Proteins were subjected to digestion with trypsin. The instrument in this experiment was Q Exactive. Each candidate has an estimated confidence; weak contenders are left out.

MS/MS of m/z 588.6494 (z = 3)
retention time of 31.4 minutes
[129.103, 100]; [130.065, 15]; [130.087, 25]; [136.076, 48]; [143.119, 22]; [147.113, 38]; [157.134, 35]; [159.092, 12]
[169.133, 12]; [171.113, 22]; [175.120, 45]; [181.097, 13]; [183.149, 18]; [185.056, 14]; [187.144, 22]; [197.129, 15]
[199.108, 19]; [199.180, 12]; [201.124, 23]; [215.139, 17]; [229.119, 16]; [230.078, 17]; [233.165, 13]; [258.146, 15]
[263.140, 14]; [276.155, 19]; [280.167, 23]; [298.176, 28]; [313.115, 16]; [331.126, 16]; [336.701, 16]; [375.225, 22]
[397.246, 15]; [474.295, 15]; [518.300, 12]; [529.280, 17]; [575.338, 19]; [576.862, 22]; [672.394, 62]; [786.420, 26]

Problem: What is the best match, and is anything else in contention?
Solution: DNTIKLFEMPTVVEK
Posterior probability: 0.99

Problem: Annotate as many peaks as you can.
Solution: 129.103 is y1-H2O, 672.394 is y6, 147.113 is y1, 298.176 is int(PTV), 130.087 is y1-NH3, 280.167 is int(PTV-H2O), 375.225 is y3, 276.155 is y2, 575.338 is y5, 230.078 is b2, 331.126 is b3, 313.115 is b3-H2O, 336.701 is y6++, 397.246 is int(PTVV), 474.295 is y4, 258.146 is y2-H2O, 518.300 is int(KLFE)

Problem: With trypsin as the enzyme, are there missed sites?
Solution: 1 found, after K5.

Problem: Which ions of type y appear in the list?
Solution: y1, y2, y3, y4, y5 and y6.

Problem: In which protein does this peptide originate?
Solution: Uncharacterized protein (NITMOv2_3628, A0A0K2GGD6), residues 268 to 282.